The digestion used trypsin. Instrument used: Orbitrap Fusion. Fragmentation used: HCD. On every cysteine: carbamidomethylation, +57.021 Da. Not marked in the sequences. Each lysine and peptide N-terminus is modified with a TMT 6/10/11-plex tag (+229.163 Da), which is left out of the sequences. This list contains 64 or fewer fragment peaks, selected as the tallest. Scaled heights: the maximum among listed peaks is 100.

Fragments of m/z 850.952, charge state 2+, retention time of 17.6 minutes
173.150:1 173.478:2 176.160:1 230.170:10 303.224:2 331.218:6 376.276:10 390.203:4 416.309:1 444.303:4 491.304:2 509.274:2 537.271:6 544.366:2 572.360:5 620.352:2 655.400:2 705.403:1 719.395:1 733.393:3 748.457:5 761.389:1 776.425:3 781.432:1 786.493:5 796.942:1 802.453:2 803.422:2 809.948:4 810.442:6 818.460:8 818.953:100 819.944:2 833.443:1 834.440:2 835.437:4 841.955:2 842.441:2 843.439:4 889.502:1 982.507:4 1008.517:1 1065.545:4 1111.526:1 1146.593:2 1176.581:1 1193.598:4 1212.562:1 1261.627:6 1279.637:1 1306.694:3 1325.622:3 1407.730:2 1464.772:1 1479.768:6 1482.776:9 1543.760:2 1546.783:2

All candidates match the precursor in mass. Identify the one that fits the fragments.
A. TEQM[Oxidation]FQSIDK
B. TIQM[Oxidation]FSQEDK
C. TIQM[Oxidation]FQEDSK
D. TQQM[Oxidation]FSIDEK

B, i.e. TIQM[Oxidation]FSQEDK. b and y ions that find a matching peak: 4 for A, 10 for B, 8 for C and 4 for D.

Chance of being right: 99%
Peak annotations:
* 230.170 = tag ion
* 303.224 = a1
* 331.218 = b1
* 376.276 = y1
* 416.309 = a2
* 444.303 = b2
* 491.304 = y2
* 544.366 = a3
* 572.360 = b3
* 620.352 = y3
* 655.400 = b4-CH4SO
* 719.395 = b4
* 818.953 = precursor-CH4SO²⁺
* 835.437 = y5
* 842.441 = precursor-NH3²⁺
* 889.502 = b6-CH4SO
* 982.507 = y6
* 1065.545 = y7-CH4SO
* 1111.526 = y7-H2O
* 1146.593 = b8-CH4SO
* 1193.598 = y8-CH4SO
* 1261.627 = b9-CH4SO
* 1325.622 = b9